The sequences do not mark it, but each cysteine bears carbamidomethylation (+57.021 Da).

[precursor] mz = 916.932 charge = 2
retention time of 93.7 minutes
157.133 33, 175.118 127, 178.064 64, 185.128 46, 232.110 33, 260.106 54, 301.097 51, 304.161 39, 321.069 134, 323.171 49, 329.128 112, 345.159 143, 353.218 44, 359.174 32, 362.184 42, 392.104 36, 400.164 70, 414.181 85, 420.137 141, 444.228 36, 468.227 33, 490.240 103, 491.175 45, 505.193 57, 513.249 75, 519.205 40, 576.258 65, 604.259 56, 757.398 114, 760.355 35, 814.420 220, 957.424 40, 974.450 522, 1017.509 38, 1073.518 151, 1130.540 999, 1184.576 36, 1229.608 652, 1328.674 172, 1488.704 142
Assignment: LACCVVGVCGPGLWER - high
Modifications: only the fixed ones | Share of listed intensity explained: 85% | Cleavages seen: 12 of 15 | Neutral mass: 1831.849 Da | Order taken from the database: L1-A2, P11-L13
Assigned peaks:
157.133	a2
175.118	y1
185.128	b2
232.110	internal CV-CO
260.106	internal CV
304.161	y2
321.069	internal CC
345.159	b3
359.174	internal CVV
392.104	internal ACC
414.181	internal VCGP
420.137	internal CCV
490.240	y3
491.175	internal ACCV
505.193	b4
519.205	internal CCVV
604.259	b5
757.398	y6
814.420	y7
957.424	y8-NH3
974.450	y8
1073.518	y9
1130.540	y10
1229.608	y11
1328.674	y12
1488.704	y13

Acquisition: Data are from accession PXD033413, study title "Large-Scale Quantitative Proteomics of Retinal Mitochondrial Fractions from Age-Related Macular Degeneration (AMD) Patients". Taxonomy: Homo sapiens. Recorded for this sample: material: retinal pigment epithelium, organelle-enriched fraction; clinical group: no AMD (Minnesota Grading System stage 1). Digestion was done with trypsin. Measured on Orbitrap Fusion Lumos.